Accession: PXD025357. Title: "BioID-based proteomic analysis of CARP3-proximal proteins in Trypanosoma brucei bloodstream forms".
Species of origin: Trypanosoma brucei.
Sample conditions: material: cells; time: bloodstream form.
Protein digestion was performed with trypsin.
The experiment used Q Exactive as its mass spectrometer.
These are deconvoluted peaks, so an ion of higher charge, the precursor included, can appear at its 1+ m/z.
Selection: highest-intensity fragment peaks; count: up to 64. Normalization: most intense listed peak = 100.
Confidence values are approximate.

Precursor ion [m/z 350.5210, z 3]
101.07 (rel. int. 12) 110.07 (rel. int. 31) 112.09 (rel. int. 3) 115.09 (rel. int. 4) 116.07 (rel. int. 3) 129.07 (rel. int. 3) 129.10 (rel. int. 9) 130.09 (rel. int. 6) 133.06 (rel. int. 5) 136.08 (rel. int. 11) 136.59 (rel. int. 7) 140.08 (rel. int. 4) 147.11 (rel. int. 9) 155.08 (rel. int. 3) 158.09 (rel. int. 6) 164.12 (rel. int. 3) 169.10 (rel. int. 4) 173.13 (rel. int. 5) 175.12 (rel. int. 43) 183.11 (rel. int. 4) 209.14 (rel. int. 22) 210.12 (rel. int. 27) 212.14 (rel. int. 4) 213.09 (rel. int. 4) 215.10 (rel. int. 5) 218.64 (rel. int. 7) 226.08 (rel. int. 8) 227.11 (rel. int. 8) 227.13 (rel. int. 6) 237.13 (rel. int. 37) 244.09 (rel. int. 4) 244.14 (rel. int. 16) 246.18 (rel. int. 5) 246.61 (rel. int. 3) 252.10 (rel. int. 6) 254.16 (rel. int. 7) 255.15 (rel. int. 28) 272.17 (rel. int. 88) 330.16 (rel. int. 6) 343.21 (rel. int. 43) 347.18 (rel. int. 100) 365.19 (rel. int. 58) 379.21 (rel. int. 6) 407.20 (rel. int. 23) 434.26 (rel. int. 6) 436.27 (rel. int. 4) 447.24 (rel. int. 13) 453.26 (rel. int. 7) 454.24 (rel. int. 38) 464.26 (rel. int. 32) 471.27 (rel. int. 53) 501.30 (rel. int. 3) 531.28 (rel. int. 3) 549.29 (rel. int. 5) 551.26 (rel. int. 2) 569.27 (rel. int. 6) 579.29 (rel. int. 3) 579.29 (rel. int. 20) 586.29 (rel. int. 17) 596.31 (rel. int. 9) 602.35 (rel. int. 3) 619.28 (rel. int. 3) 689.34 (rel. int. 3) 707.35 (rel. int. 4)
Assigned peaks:
101.07  imm. Q
110.07  imm. H
112.09  imm. R-NH3
136.59  y2++
158.09  y1-NH3
175.12  y1
209.14  a2
215.10  int. VD
237.13  b2
244.09  int. DQ
254.16  y2-H2O
255.15  y2-NH3
272.17  y2
343.21  y3
347.18  b3-H2O
365.19  b3
447.24  b4-NH3
453.26  y4-H2O
454.24  y4-NH3
464.26  b4
471.27  y4
569.27  y5-NH3
579.29  b5
586.29  y5
689.34  b6-H2O
707.35  b6
Likeliest peptide: HVQVDQAPR
Est. probability: 0.99
Monoisotopic mass: 1048.5414 Da | Error: -0.2 ppm | Matched intensity: 72% | Protein match: 60S ribosomal protein L17, putative (Tb10.61.2090, Q385T6) | Position in protein: 116-124 | Species: Trypanosoma brucei | Observed mass: 1048.541 Da | Order not shown by the fragments: H1-V2